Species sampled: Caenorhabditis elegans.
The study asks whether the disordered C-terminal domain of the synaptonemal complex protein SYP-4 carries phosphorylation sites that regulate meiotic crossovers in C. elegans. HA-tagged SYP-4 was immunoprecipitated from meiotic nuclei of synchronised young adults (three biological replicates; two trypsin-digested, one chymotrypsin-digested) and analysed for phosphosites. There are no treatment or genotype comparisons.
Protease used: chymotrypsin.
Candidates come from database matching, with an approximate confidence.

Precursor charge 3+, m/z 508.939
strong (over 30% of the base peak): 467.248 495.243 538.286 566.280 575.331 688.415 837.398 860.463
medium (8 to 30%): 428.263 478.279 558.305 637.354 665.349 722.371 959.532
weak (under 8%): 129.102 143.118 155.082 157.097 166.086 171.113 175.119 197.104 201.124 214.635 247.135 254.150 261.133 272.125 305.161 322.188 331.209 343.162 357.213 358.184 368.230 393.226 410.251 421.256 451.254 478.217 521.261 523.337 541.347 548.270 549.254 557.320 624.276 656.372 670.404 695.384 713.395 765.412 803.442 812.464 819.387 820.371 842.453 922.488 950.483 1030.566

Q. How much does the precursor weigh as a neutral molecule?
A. Neutral mass: 1523.795 Da; formula: (m/z − 1.00728) × 3.

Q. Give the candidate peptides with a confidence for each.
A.
- GRSGHAVGDIPGVRF (prob. 0.99)

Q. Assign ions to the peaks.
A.
int VG-CO 129.102
int AV-CO 143.118
int PG 155.082
int VG 157.097
y1 166.086
int AV 171.113
b2-NH3 197.104
int PGV 254.150
int VGD 272.125
y2-NH3 305.161
y2 322.188
int AVGD 343.162
b4 358.184
int PGVR 410.251
y3 421.256
a5 467.248
b5-NH3 478.217
y4 478.279
b5 495.243
a6 538.286
b6-H2O 548.270
b6-NH3 549.254
y5-NH3 558.305
b6 566.280
y5 575.331
a7 637.354
b7 665.349
y6 688.415
b8 722.371
y7 803.442
b9-H2O 819.387
b9-NH3 820.371
b9 837.398
y8-H2O 842.453
y8 860.463
a10 922.488
b10 950.483
y9 959.532
y10 1030.566

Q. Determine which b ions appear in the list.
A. b4, b5, b6, b7, b8, b9 and b10.

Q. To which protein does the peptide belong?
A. Small ribosomal subunit protein uS12 (rps-23, Q19877), residues 106 to 120.